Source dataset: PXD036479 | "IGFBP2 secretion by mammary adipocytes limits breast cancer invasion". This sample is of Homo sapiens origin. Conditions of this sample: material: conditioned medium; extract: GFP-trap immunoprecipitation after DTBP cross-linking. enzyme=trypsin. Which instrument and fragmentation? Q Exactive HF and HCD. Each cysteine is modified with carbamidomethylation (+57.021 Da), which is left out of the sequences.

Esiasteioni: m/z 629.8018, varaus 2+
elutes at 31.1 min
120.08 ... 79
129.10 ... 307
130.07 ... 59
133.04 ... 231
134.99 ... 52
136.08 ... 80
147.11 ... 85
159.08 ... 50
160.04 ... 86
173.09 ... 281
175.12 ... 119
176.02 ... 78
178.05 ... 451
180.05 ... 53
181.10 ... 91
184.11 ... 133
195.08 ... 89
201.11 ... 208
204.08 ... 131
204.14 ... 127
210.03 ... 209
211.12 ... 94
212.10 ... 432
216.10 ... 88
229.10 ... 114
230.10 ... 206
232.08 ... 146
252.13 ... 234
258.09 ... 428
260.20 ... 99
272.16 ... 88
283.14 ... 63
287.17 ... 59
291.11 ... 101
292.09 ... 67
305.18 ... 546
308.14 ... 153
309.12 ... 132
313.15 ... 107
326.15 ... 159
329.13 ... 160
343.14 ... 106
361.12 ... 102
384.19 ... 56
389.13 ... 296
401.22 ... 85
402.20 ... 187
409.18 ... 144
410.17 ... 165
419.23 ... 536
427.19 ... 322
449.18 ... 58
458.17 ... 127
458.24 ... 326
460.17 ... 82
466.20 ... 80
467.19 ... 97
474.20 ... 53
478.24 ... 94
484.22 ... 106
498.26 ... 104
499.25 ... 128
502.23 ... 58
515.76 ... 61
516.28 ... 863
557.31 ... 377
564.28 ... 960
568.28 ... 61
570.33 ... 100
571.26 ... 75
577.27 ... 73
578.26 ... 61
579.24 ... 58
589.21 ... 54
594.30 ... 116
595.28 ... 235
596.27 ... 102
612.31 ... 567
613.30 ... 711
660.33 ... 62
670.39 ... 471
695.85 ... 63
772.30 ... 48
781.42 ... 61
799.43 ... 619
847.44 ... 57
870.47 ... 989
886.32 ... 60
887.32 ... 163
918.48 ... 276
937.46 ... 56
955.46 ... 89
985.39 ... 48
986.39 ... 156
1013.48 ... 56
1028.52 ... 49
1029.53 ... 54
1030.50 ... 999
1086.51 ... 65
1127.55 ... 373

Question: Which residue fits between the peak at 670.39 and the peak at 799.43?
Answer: With a residue mass of 129.04, glutamate (E) matches the gap of 129.04.

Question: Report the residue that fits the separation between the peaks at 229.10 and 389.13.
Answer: The residue mass of cysteine (C) with carbamidomethylation is 160.03, which matches the gap of 160.03.

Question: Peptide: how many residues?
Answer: A total of 11 residues.

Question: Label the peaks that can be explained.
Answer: y9 (1030.50), y8 (870.47), y10++ (564.28), y7 (799.43), y6 (670.39), y5 (557.31), y10 (1127.55), y4 (458.24), b3 (389.13), y2 (173.09), imm(C(cam)) (133.04), a2 (201.11), internal PCA (329.13), internal PCAE (458.17), b2 (229.10), internal CAE (361.12), b4 (460.17), internal PCAEL (571.26), b9 (1086.51), y9++ (515.76), y7-H2O (781.42), y9-NH3 (1013.48), b5 (589.21), internal CAEL (474.20)

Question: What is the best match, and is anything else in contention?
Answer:
1. MPCAELVREPG, secure

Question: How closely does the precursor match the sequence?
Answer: Compared with the calculated m/z (629.7996), the error amounts to +3.5 ppm.

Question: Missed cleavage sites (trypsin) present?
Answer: Yes, 1: after R8.